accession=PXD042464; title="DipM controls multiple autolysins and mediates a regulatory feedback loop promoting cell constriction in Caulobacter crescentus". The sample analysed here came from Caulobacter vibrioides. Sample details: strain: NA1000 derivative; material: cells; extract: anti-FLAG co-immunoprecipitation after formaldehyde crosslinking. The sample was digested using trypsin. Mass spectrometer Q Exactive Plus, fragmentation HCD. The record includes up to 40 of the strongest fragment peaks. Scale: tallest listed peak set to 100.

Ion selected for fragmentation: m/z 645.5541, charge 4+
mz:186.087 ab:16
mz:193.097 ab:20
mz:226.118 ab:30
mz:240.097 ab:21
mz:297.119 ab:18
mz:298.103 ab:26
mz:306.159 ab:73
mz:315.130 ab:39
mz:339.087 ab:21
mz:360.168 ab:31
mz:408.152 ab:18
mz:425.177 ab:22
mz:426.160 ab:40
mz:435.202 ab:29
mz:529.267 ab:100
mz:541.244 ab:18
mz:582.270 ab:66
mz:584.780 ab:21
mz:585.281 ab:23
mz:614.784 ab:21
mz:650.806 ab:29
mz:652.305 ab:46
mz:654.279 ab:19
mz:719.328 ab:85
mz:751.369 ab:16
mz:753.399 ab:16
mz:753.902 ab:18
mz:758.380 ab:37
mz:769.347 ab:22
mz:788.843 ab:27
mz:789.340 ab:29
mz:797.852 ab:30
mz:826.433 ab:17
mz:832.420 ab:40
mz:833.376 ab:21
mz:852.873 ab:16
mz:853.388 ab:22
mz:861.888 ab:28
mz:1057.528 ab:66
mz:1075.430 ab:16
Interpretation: QGEQLGTVGATGGVNEPQLHFEMR and an aluminium ion in place of three protons (+23.958 Da), position not fixed by the fragments
Reliability: tentative, 40%
Other candidates: n/a
Fragment ions: 186.09 is b2 | 226.12 is internal-PQ | 297.12 is b3-18 | 298.10 is b3-17 | 306.16 is y2 | 315.13 is b3 | 360.17 is y5^2 | 425.18 is b4-18 | 426.16 is b4-17 | 435.20 is y3 | 529.27 is y8^2 | 582.27 is y4 | 654.28 is y10-17^2 | 719.33 is y5 | 769.35 is y13^2 | 832.42 is y6 | 1057.53 is y8